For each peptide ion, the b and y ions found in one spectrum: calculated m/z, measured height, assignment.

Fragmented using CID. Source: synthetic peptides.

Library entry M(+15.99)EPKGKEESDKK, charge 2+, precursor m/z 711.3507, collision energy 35
<pre>
m/z 275.208 intensité 2 [y2]
m/z 277.085 intensité 34 [b2]
m/z 344.178 intensité 11 [b6(2+)]
m/z 368.180 intensité 2 [y6(2+)]
m/z 374.138 intensité 4 [b3]
m/z 390.235 intensité 44 [y3]
m/z 408.700 intensité 1 [b7(2+)]
m/z 432.227 intensité 3 [y7(2+)]
m/z 460.738 intensité 5 [y8(2+)]
m/z 473.221 intensité 4 [b8(2+)]
m/z 477.267 intensité 4 [y4]
m/z 502.233 intensité 5 [b4]
m/z 516.737 intensité 26 [b9(2+)]
m/z 524.785 intensité 12 [y9(2+)]
m/z 559.254 intensité 6 [b5]
m/z 573.312 intensité 100 [y10(2+)]
m/z 574.250 intensité 20 [b10(2+)]
m/z 606.309 intensité 7 [y5]
m/z 637.833 intensité 95 [y11(2+)]
m/z 638.298 intensité 30 [b11(2+)]
m/z 687.349 intensité 28 [b6]
m/z 735.352 intensité 1 [y6]
m/z 816.392 intensité 4 [b7]
m/z 863.447 intensité 6 [y7]
m/z 920.468 intensité 13 [y8]
m/z 945.435 intensité 2 [b8]
m/z 1032.467 intensité 39 [b9]
m/z 1048.563 intensité 4 [y9]
m/z 1145.616 intensité 22 [y10]
m/z 1147.494 intensité 2 [b10]
m/z 1275.589 intensité 1 [b11]
</pre>

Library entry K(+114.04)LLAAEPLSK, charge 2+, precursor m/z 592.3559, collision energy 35
<pre>
m/z 234.145 intensité 4 [y2]
m/z 356.229 intensité 30 [b2]
m/z 444.282 intensité 35 [y4]
m/z 469.313 intensité 51 [b3]
m/z 540.350 intensité 19 [b4]
m/z 573.324 intensité 11 [y5]
m/z 611.388 intensité 9 [b5]
m/z 644.361 intensité 29 [y6]
m/z 715.398 intensité 70 [y7]
m/z 740.430 intensité 24 [b6]
m/z 828.483 intensité 100 [y8]
m/z 941.567 intensité 6 [y9]
m/z 950.567 intensité 5 [b8]
m/z 1037.599 intensité 4 [b9]
</pre>

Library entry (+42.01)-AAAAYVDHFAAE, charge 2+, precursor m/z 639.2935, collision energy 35
<pre>
m/z 219.098 intensité 26 [y2]
m/z 256.129 intensité 4 [b3]
m/z 290.135 intensité 3 [y3]
m/z 327.166 intensité 7 [b4]
m/z 394.682 intensité 2 [y7(2+)]
m/z 437.203 intensité 12 [y4]
m/z 490.230 intensité 7 [b5]
m/z 494.730 intensité 5 [b9(2+)]
m/z 530.248 intensité 47 [b10(2+)]
m/z 547.251 intensité 2 [y10(2+)]
m/z 565.767 intensité 59 [b11(2+)]
m/z 574.262 intensité 5 [y5]
m/z 582.770 intensité 8 [y11(2+)]
m/z 589.298 intensité 7 [b6]
m/z 689.289 intensité 9 [y6]
m/z 788.357 intensité 7 [y7]
m/z 841.384 intensité 28 [b8]
m/z 951.421 intensité 8 [y8]
m/z 988.452 intensité 12 [b9]
m/z 1022.458 intensité 3 [y9]
m/z 1059.489 intensité 100 [b10]
m/z 1130.526 intensité 65 [b11]
</pre>

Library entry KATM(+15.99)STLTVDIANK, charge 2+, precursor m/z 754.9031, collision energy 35
<pre>
m/z 261.156 intensité 25 [y2]
m/z 332.193 intensité 32 [y3]
m/z 425.721 intensité 11 [b8(2+)]
m/z 437.256 intensité 7 [y8(2+)]
m/z 445.277 intensité 100 [y4]
m/z 448.222 intensité 11 [b4]
m/z 475.255 intensité 7 [b9(2+)]
m/z 487.779 intensité 4 [y9(2+)]
m/z 531.295 intensité 11 [y10(2+)]
m/z 532.768 intensité 11 [b10(2+)]
m/z 535.254 intensité 11 [b5]
m/z 560.304 intensité 54 [y5]
m/z 589.310 intensité 18 [b11(2+)]
m/z 604.813 intensité 7 [y11(2+)]
m/z 624.829 intensité 29 [b12(2+)]
m/z 636.302 intensité 18 [b6]
m/z 655.337 intensité 11 [y12(2+)]
m/z 659.372 intensité 32 [y6]
m/z 681.850 intensité 14 [b13(2+)]
m/z 690.856 intensité 71 [y13(2+)]
m/z 760.420 intensité 11 [y7]
m/z 850.434 intensité 21 [b8]
m/z 873.504 intensité 25 [y8]
m/z 949.502 intensité 29 [b9]
m/z 974.552 intensité 25 [y9]
m/z 1061.584 intensité 21 [y10]
m/z 1064.529 intensité 93 [b10]
m/z 1177.613 intensité 32 [b11]
m/z 1208.619 intensité 11 [y11]
m/z 1248.650 intensité 46 [b12]
m/z 1309.667 intensité 18 [y12]
m/z 1362.693 intensité 21 [b13]
m/z 1380.704 intensité 25 [y13]
</pre>

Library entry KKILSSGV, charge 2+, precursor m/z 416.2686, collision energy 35
<pre>
m/z 175.108 intensité 76 [y2]
m/z 242.186 intensité 5 [b4(2+)]
m/z 257.197 intensité 14 [b2]
m/z 262.140 intensité 43 [y3]
m/z 285.702 intensité 5 [b5(2+)]
m/z 329.218 intensité 7 [b6(2+)]
m/z 349.172 intensité 100 [y4]
m/z 352.221 intensité 14 [y7(2+)]
m/z 357.729 intensité 43 [b7(2+)]
m/z 370.281 intensité 45 [b3]
m/z 462.256 intensité 36 [y5]
m/z 483.365 intensité 74 [b4]
m/z 570.397 intensité 38 [b5]
m/z 575.340 intensité 33 [y6]
m/z 657.429 intensité 40 [b6]
m/z 703.435 intensité 81 [y7]
m/z 714.451 intensité 36 [b7]
</pre>

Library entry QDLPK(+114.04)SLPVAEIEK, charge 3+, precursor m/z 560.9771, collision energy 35
<pre>
m/z 244.093 intensité 3 [b2]
m/z 357.177 intensité 15 [b3]
m/z 389.239 intensité 2 [y3]
m/z 393.224 intensité 73 [y7(2+)]
m/z 448.745 intensité 31 [b7(2+)]
m/z 449.766 intensité 5 [y8(2+)]
m/z 454.230 intensité 3 [b4]
m/z 497.272 intensité 1 [b8(2+)]
m/z 518.282 intensité 1 [y4]
m/z 546.806 intensité 3 [b9(2+)]
m/z 589.319 intensité 7 [y5]
m/z 614.351 intensité 1 [y10(2+)]
m/z 662.877 intensité 5 [y11(2+)]
m/z 688.388 intensité 4 [y6]
m/z 696.367 intensité 2 [b5]
m/z 703.388 intensité 1 [b12(2+)]
m/z 719.419 intensité 4 [y12(2+)]
m/z 767.909 intensité 2 [b13(2+)]
m/z 783.400 intensité 2 [b6]
m/z 785.440 intensité 100 [y7]
m/z 896.484 intensité 12 [b7]
m/z 898.524 intensité 1 [y8]
</pre>

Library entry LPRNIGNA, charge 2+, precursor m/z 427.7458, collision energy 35
<pre>
m/z 204.098 intensité 12 [y2]
m/z 211.144 intensité 6 [b2]
m/z 261.119 intensité 9 [y3]
m/z 297.690 intensité 1 [b5(2+)]
m/z 326.200 intensité 10 [b6(2+)]
m/z 367.245 intensité 4 [b3]
m/z 371.204 intensité 47 [y7(2+)]
m/z 374.203 intensité 8 [y4]
m/z 383.222 intensité 100 [b7(2+)]
m/z 481.288 intensité 8 [b4]
m/z 488.246 intensité 2 [y5]
m/z 594.372 intensité 34 [b5]
m/z 644.347 intensité 13 [y6]
m/z 651.394 intensité 44 [b6]
m/z 741.400 intensité 15 [y7]
m/z 765.437 intensité 6 [b7]
</pre>

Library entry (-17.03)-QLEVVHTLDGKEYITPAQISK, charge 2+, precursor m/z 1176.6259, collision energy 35
<pre>
m/z 347.229 intensité 2 [y3]
m/z 354.166 intensité 7 [b3]
m/z 453.234 intensité 18 [b4]
m/z 475.287 intensité 7 [y4]
m/z 546.325 intensité 5 [y5]
m/z 552.303 intensité 10 [b5]
m/z 602.322 intensité 1 [b11(2+)]
m/z 639.359 intensité 1 [y11(2+)]
m/z 643.377 intensité 84 [y6]
m/z 666.843 intensité 3 [b12(2+)]
m/z 667.869 intensité 3 [y12(2+)]
m/z 689.362 intensité 34 [b6]
m/z 725.383 intensité 2 [y13(2+)]
m/z 744.425 intensité 66 [y7]
m/z 748.375 intensité 3 [b13(2+)]
m/z 781.925 intensité 1 [y14(2+)]
m/z 790.409 intensité 28 [b7]
m/z 804.917 intensité 3 [b14(2+)]
m/z 832.449 intensité 5 [y15(2+)]
m/z 855.441 intensité 3 [b15(2+)]
m/z 857.509 intensité 18 [y8]
m/z 903.493 intensité 16 [b8]
m/z 939.486 intensité 4 [b17(2+)]
m/z 950.512 intensité 20 [y17(2+)]
m/z 1003.515 intensité 21 [b18(2+)]
m/z 1018.520 intensité 100 [b9]
m/z 1020.572 intensité 67 [y9]
m/z 1060.057 intensité 3 [b19(2+)]
m/z 1064.568 intensité 2 [y19(2+)]
m/z 1075.542 intensité 10 [b10]
m/z 1103.573 intensité 13 [b20(2+)]
m/z 1121.110 intensité 3 [y20(2+)]
m/z 1149.615 intensité 26 [y10]
m/z 1203.637 intensité 14 [b11]
m/z 1277.710 intensité 5 [y11]
m/z 1332.679 intensité 5 [b12]
m/z 1334.731 intensité 88 [y12]
m/z 1449.758 intensité 21 [y13]
m/z 1495.743 intensité 10 [b13]
m/z 1562.842 intensité 15 [y14]
m/z 1608.827 intensité 31 [b14]
m/z 1663.890 intensité 18 [y15]
m/z 1709.875 intensité 23 [b15]
m/z 1800.949 intensité 7 [y16]
m/z 1806.927 intensité 2 [b16]
m/z 1877.964 intensité 3 [b17]
</pre>

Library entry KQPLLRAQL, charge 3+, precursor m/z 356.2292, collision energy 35
<pre>
m/z 132.102 intensité 5 [y1]
m/z 234.152 intensité 7 [b4(2+)]
m/z 290.694 intensité 7 [b5(2+)]
m/z 368.745 intensité 4 [b6(2+)]
m/z 404.264 intensité 3 [b7(2+)]
m/z 467.298 intensité 7 [b4]
m/z 468.293 intensité 100 [b8(2+)]
m/z 469.793 intensité 8 [y8(2+)]
m/z 487.299 intensité 2 [y4]
m/z 600.383 intensité 2 [y5]
</pre>

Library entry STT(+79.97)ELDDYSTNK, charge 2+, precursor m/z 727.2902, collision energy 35
<pre>
m/z 261.156 intensité 6 [y2]
m/z 362.203 intensité 13 [y3]
m/z 370.101 intensité 6 [b3]
m/z 449.235 intensité 50 [y4]
m/z 478.222 intensité 4 [y8(2+)]
m/z 499.144 intensité 15 [b4]
m/z 612.228 intensité 46 [b5]
m/z 633.250 intensité 6 [y10(2+)]
m/z 683.774 intensité 5 [y11(2+)]
m/z 842.353 intensité 100 [y7]
m/z 955.437 intensité 63 [y8]
m/z 1005.345 intensité 10 [b8]
m/z 1084.479 intensité 15 [y9]
m/z 1092.377 intensité 3 [b9]
m/z 1193.425 intensité 1 [b10]
m/z 1265.493 intensité 9 [y10]
m/z 1307.468 intensité 2 [b11]
</pre>

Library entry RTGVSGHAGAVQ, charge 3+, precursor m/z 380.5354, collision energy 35
<pre>
m/z 147.076 intensité 38 [y1]
m/z 246.145 intensité 6 [y2]
m/z 412.212 intensité 2 [b9(2+)]
m/z 447.731 intensité 100 [b10(2+)]
m/z 497.265 intensité 94 [b11(2+)]
</pre>

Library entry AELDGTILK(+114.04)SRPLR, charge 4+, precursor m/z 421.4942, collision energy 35
<pre>
m/z 201.087 intensité 18 [b2]
m/z 271.182 intensité 4 [y4(2+)]
m/z 290.847 intensité 1 [y6(3+)]
m/z 314.171 intensité 2 [b3]
m/z 314.698 intensité 7 [y5(2+)]
m/z 328.542 intensité 20 [y7(3+)]
m/z 366.237 intensité 16 [y8(3+)]
m/z 385.256 intensité 6 [y3]
m/z 399.919 intensité 1 [y9(3+)]
m/z 433.574 intensité 2 [b11(3+)]
m/z 435.767 intensité 26 [y6(2+)]
m/z 457.269 intensité 7 [y11(3+)]
m/z 486.219 intensité 2 [b5]
m/z 492.309 intensité 78 [y7(2+)]
m/z 494.963 intensité 100 [y12(3+)]
m/z 537.977 intensité 4 [y13(3+)]
m/z 541.357 intensité 2 [y4]
m/z 548.851 intensité 21 [y8(2+)]
m/z 587.267 intensité 8 [b6]
m/z 599.375 intensité 2 [y9(2+)]
m/z 628.389 intensité 14 [y5]
m/z 685.399 intensité 5 [y11(2+)]
m/z 700.351 intensité 5 [b7]
m/z 741.941 intensité 1 [y12(2+)]
</pre>

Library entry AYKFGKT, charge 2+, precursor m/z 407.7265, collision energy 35
<pre>
m/z 120.066 intensité 6 [y1]
m/z 226.629 intensité 1 [y4(2+)]
m/z 235.108 intensité 30 [b2]
m/z 248.160 intensité 5 [y2]
m/z 290.676 intensité 24 [y5(2+)]
m/z 305.182 intensité 10 [y3]
m/z 348.197 intensité 62 [b6(2+)]
m/z 363.203 intensité 15 [b3]
m/z 372.208 intensité 35 [y6(2+)]
m/z 452.250 intensité 66 [y4]
m/z 510.271 intensité 15 [b4]
m/z 567.293 intensité 10 [b5]
m/z 580.345 intensité 100 [y5]
m/z 695.388 intensité 56 [b6]
m/z 743.409 intensité 7 [y6]
</pre>

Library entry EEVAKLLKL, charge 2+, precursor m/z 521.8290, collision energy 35
<pre>
m/z 259.092 intensité 50 [b2]
m/z 260.197 intensité 50 [y2]
m/z 373.281 intensité 17 [y3]
m/z 392.786 intensité 50 [y7(2+)]
m/z 456.282 intensité 83 [b8(2+)]
m/z 457.308 intensité 33 [y8(2+)]
m/z 486.365 intensité 33 [y4]
m/z 614.460 intensité 33 [y5]
m/z 685.497 intensité 67 [y6]
m/z 783.461 intensité 50 [b7]
m/z 784.565 intensité 100 [y7]
</pre>